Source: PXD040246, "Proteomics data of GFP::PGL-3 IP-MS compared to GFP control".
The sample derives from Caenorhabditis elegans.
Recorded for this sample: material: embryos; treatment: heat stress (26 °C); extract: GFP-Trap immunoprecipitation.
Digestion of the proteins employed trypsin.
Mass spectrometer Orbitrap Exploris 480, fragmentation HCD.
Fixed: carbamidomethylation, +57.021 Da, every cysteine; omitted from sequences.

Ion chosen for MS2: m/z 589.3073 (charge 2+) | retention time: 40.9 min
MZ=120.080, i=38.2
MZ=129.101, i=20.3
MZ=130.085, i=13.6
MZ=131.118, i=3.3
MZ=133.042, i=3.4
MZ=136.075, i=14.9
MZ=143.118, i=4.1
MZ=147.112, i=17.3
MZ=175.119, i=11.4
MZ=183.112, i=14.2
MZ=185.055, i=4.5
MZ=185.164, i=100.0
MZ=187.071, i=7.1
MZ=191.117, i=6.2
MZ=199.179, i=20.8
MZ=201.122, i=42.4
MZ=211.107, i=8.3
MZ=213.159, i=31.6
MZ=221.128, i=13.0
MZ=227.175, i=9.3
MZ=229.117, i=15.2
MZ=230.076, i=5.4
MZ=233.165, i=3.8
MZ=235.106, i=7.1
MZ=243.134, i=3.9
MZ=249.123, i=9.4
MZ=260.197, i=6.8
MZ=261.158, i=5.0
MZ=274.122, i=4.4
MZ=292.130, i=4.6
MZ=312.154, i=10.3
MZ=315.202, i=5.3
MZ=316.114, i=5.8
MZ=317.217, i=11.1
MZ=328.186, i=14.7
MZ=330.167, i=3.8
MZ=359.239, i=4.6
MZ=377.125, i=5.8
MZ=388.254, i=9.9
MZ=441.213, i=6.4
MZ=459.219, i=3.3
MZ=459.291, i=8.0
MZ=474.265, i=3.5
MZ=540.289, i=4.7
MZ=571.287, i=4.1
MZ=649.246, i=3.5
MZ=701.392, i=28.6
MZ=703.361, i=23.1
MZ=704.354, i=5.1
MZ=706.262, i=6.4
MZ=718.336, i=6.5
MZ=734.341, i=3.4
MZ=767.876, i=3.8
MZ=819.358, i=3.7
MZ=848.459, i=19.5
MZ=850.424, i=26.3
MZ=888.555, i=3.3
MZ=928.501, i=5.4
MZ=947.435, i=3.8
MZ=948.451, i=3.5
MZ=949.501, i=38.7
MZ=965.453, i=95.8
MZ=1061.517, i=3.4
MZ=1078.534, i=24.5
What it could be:
#1 VLDFDEAAGIK	0.99
Chemical formula: C53H84N12O18
Explained intensity: 60%
Protein match: TOG domain-containing protein (gcn-1, B3CJ34)
Protein positions: 764-774
Residues the ladder does not order: D5-E6
Matched peaks:
a2: 185.164
y9: 965.453
LD-CO internal: 201.122
F immonium: 120.080
b2: 213.159
y8: 850.424
y10: 1078.534
y7: 703.361
y1-H2O: 129.101
y1: 147.112
LD internal: 229.117
b3: 328.186
y1-NH3: 130.085
y3: 317.217
y4: 388.254
y5: 459.291
y2: 260.197
DEA internal: 316.114
y9-H2O: 947.435
y10-NH3: 1061.517